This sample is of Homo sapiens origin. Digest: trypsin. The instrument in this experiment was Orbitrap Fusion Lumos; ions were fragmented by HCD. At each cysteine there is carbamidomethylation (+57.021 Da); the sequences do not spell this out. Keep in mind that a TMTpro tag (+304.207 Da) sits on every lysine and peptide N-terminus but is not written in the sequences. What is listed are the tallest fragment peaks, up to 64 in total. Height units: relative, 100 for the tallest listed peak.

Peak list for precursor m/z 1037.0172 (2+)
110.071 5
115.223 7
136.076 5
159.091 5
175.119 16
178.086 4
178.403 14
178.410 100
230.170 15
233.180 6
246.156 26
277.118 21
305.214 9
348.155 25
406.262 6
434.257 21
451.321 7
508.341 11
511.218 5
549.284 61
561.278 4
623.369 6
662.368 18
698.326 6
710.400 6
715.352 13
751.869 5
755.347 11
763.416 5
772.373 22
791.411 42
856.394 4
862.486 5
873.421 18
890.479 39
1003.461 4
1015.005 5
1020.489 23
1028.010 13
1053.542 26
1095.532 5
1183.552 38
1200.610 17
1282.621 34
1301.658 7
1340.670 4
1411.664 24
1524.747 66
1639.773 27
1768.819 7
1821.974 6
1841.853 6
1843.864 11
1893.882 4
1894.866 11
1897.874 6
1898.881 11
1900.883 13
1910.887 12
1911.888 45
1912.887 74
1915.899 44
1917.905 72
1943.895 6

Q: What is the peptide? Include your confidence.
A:
1. EDIEVYFTGPGWEAR, probability 0.99

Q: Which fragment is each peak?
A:
136.076 → immonium Y
159.091 → immonium W
175.119 → y1+
246.156 → y2+
305.214 → tag ion
406.262 → a1+
434.257 → b1+
549.284 → b2+
561.278 → y4+
662.368 → b3+
698.326 → y6-NH3+
715.352 → y6+
755.347 → y7-NH3+
763.416 → a4+
772.373 → y7+
791.411 → b4+
856.394 → y8-NH3+
862.486 → a5+
873.421 → y8+
890.479 → b5+
1003.461 → y9-NH3+
1020.489 → y9+
1028.010 → precursor-H2O++
1053.542 → b6+
1183.552 → y10+
1200.610 → b7+
1282.621 → y11+
1301.658 → b8+
1340.670 → b9-H2O+
1411.664 → y12+
1524.747 → y13+
1639.773 → y14+

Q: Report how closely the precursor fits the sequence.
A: The error is +1.1 ppm, given a calculated m/z of 1037.0161.

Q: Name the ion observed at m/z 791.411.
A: Ion: b4+. m/z: 791.411. Corresponds to the first 4 residues (EDIE), charge 1+.

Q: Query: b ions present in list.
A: b1, b2, b3, b4, b5, b6, b7 and b8.

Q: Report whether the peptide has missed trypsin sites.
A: Missed sites: 0.